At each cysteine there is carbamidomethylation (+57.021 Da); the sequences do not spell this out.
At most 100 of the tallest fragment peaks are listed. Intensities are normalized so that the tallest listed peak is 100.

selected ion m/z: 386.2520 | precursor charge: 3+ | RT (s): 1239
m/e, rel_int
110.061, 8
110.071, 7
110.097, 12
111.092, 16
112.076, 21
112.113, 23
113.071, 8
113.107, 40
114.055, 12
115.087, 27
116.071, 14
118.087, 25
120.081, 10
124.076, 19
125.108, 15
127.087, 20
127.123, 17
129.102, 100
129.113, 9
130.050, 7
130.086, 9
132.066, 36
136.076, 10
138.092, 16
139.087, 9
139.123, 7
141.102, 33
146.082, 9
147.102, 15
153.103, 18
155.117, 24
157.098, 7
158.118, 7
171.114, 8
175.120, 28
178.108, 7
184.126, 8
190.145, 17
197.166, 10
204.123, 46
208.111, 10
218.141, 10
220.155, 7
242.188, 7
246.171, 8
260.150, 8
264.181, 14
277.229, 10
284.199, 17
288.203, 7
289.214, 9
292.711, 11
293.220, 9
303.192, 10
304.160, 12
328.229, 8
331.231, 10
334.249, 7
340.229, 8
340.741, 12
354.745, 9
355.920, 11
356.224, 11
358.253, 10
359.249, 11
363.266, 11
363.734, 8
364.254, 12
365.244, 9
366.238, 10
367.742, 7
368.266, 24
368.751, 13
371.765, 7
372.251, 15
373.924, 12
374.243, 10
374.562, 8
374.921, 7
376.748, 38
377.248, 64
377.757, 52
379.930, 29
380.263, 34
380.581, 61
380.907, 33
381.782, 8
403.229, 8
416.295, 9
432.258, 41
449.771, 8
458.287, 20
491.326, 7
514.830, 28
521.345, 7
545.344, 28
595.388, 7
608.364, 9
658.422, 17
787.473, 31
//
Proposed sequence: KLKEILKER - 98%
PTMs: none; Share of listed intensity explained: 18%; Backbone bonds with an ion: 8 of 8; Protein: Tyrosine--tRNA ligase, cytoplasmic (YARS1, P54577); Protein positions: 26-34; Taxon: Homo sapiens; Neutral mass: 1155.734 Da; Residues the ladder does not order: none
Explained peaks: y(1) = 175.12 | y(2) = 304.16 | y(3) = 432.26 | y(4) = 545.34 | y(5) = 658.42 | y(6) = 787.47 | y(7)²⁺ = 458.29 | y(8)²⁺ = 514.83 | b(2) = 242.19 | y(7)-NH3²⁺ = 449.77 | b(5)-NH3 = 595.39 | precursor-NH3³⁺ = 380.58 | immonium R = 129.11

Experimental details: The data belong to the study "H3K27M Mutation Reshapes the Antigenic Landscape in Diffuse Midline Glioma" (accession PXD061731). Derived from Homo sapiens. Conditions of this sample: strain: BT245; material: cells; genotype: H3K27M knockout (mutant H3F3A allele disrupted); health: diffuse midline glioma, H3K27-altered; treatment: untreated; medium: tumour stem medium; extract: HLA class I immunoprecipitation (W6/32). Protease: none. Mass spectrometer: Orbitrap Exploris 480. Fragmentation method: HCD.